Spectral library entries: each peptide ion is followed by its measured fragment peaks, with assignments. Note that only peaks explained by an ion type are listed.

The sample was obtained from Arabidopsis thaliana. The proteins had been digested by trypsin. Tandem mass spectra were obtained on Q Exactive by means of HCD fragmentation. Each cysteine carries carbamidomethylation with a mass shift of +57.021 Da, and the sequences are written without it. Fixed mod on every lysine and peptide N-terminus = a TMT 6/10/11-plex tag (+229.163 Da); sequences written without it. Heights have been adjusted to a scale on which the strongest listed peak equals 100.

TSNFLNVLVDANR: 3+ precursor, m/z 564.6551
```
	[120.082,79] immonium F
	[158.094,6] y1-NH3
	[175.121,23] y1
	[185.168,10] int(VL-CO)
	[186.127,11] int(NV-CO)
	[213.164,6] int(VL)
	[214.122,6] int(NV)
	[228.139,6] int(LN)
	[230.173,25] tag ion
	[272.139,11] y2-NH3
	[331.220,6] b1
	[343.175,4] y3-NH3
	[360.204,49] y3
	[418.256,5] b2
	[458.206,6] y4-NH3
	[475.234,24] y4
	[504.308,9] a3
	[532.300,76] b3
	[574.301,46] y5
	[651.379,32] a4
	[679.371,100] b4
	[687.388,55] y6
	[764.459,4] a5
	[786.458,13] y7
	[792.459,23] b5
	[793.450,5] b5 13C
	[900.505,18] y8
	[906.503,41] b6
	[1005.566,9] b7
```
Probability correct: 99%

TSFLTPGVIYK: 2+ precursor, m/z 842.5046
```
	[120.080,13] immonium F
	[136.075,11] immonium Y
	[155.081,6] int(PG)
	[230.169,100] tag ion
	[254.150,11] int(PGV)
	[303.222,10] a1
	[331.214,18] b1
	[376.274,54] y1
	[377.283,5] y1 13C
	[418.246,21] b2
	[537.322,16] a3
	[539.337,37] y2
	[547.302,6] b3-H2O
	[565.315,40] b3
	[650.400,12] a4
	[652.421,21] y3
	[678.400,48] b4
	[751.454,16] a5
	[761.438,9] b5-H2O
	[779.446,45] b5
	[808.507,9] y5
	[833.501,7] prec-H2O++
	[833.985,8] prec-NH3++
	[905.563,73] y6
	[1004.594,6] a8
	[1006.604,16] y7
	[1032.592,15] b8
	[1119.694,6] y8
	[1145.669,6] b9
```
Probability correct: 99%

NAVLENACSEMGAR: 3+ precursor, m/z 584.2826
```
	[112.088,5] immonium R-NH3
	[133.042,21] immonium C(cam)
	[158.092,21] y1-NH3
	[175.118,32] y1
	[186.086,4] int(NA)
	[217.081,7] int(SE)
	[226.082,12] int(EN-H2O)
	[230.168,29] tag ion
	[243.133,8] int(LE)
	[244.092,8] int(EN)
	[286.151,8] y3-NH3
	[303.178,18] y3
	[344.212,18] b1
	[377.117,5] int(CSE)
	[387.253,8] a2
	[415.248,73] b2
	[417.190,6] y4-NH3
	[434.216,20] y4
	[486.322,12] a3
	[514.316,100] b3
	[563.264,10] y5
	[599.397,5] a4
	[627.398,47] b4
	[650.287,37] y6
	[756.440,30] b5
	[810.321,36] y7
	[870.477,11] b6
	[871.485,11] b6 13C
	[881.360,7] y8
```
Probability correct: 99%

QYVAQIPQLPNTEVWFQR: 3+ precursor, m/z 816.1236
```
	[120.083,33] immonium F
	[136.078,21] immonium Y
	[159.094,8] immonium W
	[175.122,16] y1
	[183.154,9] int(IP-CO)
	[198.128,18] int(PQ-CO)
	[200.107,12] int(AQ)
	[211.148,10] int(IP)
	[212.106,11] int(PN)
	[226.122,72] int(PQ)
	[230.173,36] tag ion
	[286.155,9] y2-NH3
	[303.184,8] y2
	[339.208,17] int(QIP)
	[358.236,18] b1
	[433.228,6] y3-NH3
	[442.202,9] int(PNTE)
	[450.254,8] y3
	[493.302,5] a2
	[521.300,35] b2
	[620.372,40] b3
	[636.335,13] y4
	[663.421,5] a4
	[691.412,42] b4
	[735.409,7] y5
	[791.474,14] a5
	[810.447,10] prec-NH3+++
	[819.469,100] b5
	[932.554,28] b6
	[965.510,9] y7
	[1176.612,53] y9
	[1177.600,69] y9 13C
	[1514.777,8] y12
	[1515.798,12] y12 13C
```
Probability correct: 99%